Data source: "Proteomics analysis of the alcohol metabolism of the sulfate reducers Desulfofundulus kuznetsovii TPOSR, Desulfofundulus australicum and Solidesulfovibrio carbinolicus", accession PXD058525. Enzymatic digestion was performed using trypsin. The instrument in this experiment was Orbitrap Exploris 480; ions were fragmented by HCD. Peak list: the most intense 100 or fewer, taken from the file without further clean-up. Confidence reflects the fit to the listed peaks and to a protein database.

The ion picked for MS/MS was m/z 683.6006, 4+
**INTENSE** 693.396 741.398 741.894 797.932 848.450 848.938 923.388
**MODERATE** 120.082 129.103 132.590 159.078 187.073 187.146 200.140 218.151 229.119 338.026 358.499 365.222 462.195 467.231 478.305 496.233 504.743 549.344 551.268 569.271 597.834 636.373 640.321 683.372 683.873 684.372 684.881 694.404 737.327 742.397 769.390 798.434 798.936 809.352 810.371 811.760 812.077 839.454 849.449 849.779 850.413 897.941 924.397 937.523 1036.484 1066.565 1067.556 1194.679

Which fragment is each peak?
218.151 -> y2 | 365.222 -> y3 | 478.305 -> y4 | 549.344 -> y5 | 636.373 -> y6 | 693.396 -> y7 | 937.523 -> y9 | 1066.565 -> y10 | 1194.679 -> y11 | 597.834 -> y11²⁺ | 741.398 -> y14²⁺ | 797.932 -> y15²⁺ | 848.450 -> y16²⁺ | 187.073 -> b2 | 809.352 -> b8 | 923.388 -> b9 | 462.195 -> b9²⁺ | 1036.484 -> b10 | 569.271 -> b11²⁺ | 897.941 -> b17²⁺ | 129.103 -> y1-H2O | 200.140 -> y2-H2O | 839.454 -> y16-H2O²⁺ | 159.078 -> a2 | 229.119 -> int DL | 120.082 -> imm F | 694.404 -> y7+i | 741.894 -> y14²⁺+i | 742.397 -> y14²⁺+2i | 798.434 -> y15²⁺+i | 798.936 -> y15²⁺+2i | 924.397 -> b9+i

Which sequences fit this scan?
  ADLGAHDENITLDTAKEMLGSALFAK, probability 99%

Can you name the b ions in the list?
b2, b8, b9, b10, b11 and b17.